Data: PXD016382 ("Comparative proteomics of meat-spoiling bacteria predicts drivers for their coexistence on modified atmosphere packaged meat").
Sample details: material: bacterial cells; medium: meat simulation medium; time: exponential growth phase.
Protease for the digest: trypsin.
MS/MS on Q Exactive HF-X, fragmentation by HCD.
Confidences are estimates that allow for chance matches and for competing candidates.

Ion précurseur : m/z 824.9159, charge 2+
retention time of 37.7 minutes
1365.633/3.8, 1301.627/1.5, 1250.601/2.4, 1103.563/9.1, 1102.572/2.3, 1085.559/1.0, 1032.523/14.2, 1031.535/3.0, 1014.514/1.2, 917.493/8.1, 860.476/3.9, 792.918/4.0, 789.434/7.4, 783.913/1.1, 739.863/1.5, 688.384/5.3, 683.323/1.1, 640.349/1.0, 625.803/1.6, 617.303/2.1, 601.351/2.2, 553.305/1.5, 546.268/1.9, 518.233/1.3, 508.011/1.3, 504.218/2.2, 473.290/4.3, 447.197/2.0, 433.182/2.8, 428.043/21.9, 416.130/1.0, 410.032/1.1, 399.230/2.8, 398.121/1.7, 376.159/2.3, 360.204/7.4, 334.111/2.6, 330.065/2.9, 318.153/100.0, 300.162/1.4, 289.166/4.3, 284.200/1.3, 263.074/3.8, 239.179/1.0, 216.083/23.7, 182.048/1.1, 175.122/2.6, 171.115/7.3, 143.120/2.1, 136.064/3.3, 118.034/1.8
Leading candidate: VAIDM[+15.9949]AN[+0.9840]GATSQLANR, probability 99%
Formula: C66H113N21O26S | Monoisotopic mass: 1647.7886 Da | Cleavages seen: 14 of 15 | Protein: Phosphoglucosamine mutase (glmM, A0A1D2JTH2) | Observed mass: 1647.817 Da | Residues the ladder does not order: V1-A2
Annotated peaks:
mz,ion
175.12,y(1)
289.17,y(2)
360.20,y(3)
473.29,y(4)
601.35,y(5)
688.38,y(6)
789.43,y(7)
860.48,y(8)
917.49,y(9)
1032.52,y(10)
1103.56,y(11)
1250.60,y(12)
625.80,y(12)^2
1365.63,y(13)
683.32,y(13)^2
739.86,y(14)^2
171.12,b(2)
284.20,b(3)
399.23,b(4)
546.27,b(5)
617.30,b(6)
1014.51,y(10)-H2O
1085.56,y(11)-H2O
1301.63,y(13)-CH4SO
553.31,b(6)-CH4SO
143.12,a(2)
792.92,parent-CH4SO^2
300.16,AID internal
334.11,DM[+15.9949]A internal
376.16,IDM[+15.9949] internal
447.20,AIDM[+15.9949] internal